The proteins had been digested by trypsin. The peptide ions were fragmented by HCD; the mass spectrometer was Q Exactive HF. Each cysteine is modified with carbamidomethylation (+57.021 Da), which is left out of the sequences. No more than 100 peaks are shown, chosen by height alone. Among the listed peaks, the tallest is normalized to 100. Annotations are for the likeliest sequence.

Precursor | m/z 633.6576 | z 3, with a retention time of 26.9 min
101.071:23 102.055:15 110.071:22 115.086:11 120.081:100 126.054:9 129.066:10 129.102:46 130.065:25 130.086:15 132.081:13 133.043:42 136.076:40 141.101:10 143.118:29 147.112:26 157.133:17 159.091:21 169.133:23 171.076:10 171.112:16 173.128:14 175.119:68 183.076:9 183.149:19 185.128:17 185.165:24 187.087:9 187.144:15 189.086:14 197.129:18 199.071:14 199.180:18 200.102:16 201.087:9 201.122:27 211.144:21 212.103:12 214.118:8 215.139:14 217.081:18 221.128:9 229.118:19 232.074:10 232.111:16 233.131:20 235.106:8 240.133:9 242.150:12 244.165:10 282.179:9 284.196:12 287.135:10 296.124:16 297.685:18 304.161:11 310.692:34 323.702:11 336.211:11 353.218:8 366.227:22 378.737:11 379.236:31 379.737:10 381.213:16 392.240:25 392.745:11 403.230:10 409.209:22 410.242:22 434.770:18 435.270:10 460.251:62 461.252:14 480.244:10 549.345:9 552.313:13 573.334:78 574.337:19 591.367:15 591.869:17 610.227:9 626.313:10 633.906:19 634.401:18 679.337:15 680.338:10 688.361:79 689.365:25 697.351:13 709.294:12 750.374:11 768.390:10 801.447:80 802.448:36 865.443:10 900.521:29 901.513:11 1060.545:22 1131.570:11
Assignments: 175.119 y1; 304.161 y2; 403.230 y3; 460.251 y4; 573.334 y5; 688.361 y6; 801.447 y7; 900.521 y8; 1060.545 y9; 217.081 b2; 626.313 b6; 697.351 b7; 768.390 b8; 287.135 y2-NH3; 199.071 b2-H2O; 296.124 b3-H2O; 409.209 b4-H2O; 480.244 b5-H2O; 679.337 b7-H2O; 750.374 b8-H2O; 102.055 a1; 189.086 a2; 214.118 internal AAA; 282.179 internal PLA; 410.242 internal PLAQ; 552.313 internal PLAQAA; 101.071 immonium Q; 133.043 immonium C(cam); 461.252 y4 isotope; 574.337 y5 isotope; 680.338 b7-H2O isotope; 689.365 y6 isotope; 802.448 y7 isotope
Peptide call: ESPLAQAAACVLDIGVER (99%)
Error: -3.0 ppm
Intensity explained: 42%
Backbone bonds with an ion: 13 of 17
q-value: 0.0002